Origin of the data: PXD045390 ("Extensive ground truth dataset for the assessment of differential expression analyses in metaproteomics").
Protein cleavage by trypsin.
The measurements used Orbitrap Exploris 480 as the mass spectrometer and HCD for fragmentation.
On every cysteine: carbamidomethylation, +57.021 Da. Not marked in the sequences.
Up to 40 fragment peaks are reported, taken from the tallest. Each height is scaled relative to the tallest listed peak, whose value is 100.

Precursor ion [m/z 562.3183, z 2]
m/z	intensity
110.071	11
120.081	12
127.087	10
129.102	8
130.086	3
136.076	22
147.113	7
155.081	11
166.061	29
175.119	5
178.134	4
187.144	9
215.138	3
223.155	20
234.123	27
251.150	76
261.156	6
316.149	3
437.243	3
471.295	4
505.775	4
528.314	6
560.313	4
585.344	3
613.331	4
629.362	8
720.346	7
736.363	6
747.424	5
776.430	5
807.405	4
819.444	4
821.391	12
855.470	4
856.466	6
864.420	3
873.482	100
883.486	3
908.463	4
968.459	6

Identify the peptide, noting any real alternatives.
{"LHPFTGPINK": "99%"}

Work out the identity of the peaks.
m/z 147.113: y1
m/z 261.156: y2
m/z 471.295: y4
m/z 528.314: y5
m/z 629.362: y6
m/z 776.430: y7
m/z 873.482: y8
m/z 437.243: y8(2+)
m/z 505.775: y9(2+)
m/z 251.150: b2
m/z 129.102: y1-18
m/z 130.086: y1-17
m/z 855.470: y8-18
m/z 223.155: a2
m/z 127.087: internal-GP-28
m/z 155.081: internal-GP
m/z 613.331: internal-PFTGPI
m/z 110.071: imm. H
m/z 120.081: imm. F

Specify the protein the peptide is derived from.
Basic membrane lipoprotein (bmpA, Q1MGQ4, Rhizobium johnstonii), residues 314 to 323; number of other genes with the same peptide: 10.

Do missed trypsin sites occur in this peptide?
No, none.